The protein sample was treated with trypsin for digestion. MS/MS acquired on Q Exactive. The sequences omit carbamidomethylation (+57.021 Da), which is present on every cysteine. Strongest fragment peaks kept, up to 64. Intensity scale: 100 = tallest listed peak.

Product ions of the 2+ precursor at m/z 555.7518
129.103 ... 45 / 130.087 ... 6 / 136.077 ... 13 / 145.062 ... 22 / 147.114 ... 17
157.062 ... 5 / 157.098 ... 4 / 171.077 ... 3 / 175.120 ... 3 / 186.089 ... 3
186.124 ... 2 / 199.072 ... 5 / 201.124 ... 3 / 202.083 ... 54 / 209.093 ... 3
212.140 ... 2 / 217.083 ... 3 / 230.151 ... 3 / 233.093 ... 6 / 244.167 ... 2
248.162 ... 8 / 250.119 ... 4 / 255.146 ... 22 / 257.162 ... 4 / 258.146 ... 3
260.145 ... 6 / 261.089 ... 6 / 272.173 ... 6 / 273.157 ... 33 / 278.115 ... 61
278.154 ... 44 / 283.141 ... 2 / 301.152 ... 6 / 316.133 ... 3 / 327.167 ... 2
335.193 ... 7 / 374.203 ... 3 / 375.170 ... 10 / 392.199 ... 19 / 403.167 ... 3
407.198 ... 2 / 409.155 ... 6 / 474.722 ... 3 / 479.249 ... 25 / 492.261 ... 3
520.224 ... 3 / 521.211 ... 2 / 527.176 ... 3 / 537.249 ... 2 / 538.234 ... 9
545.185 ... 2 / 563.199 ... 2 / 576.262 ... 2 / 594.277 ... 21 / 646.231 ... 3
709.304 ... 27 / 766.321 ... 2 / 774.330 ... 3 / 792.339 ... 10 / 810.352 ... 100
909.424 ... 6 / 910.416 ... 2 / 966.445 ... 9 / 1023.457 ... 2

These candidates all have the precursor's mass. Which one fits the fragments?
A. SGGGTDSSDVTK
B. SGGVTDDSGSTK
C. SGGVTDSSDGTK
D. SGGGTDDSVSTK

B, i.e. SGGVTDDSGSTK. b and y ions that find a matching peak: 7 for A, 13 for B, 11 for C and 8 for D.

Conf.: 99%
Ions assigned:
810.352: y8
202.083: b3
129.103: y1-H2O
273.157: a4
709.304: y7
479.249: y5
145.062: b2
594.277: y6
147.114: y1
792.339: y8-H2O
966.445: y10
248.162: y2
335.193: y3
909.424: y9
301.152: b4
130.087: y1-NH3
199.072: int. TD-H2O
157.098: int. GV
474.722: y10-H2O^2
217.083: int. TD
230.151: y2-H2O
201.124: int. VT
374.203: y4-H2O
258.146: int. GVT
1023.457: y11
576.262: y6-H2O
283.141: b4-H2O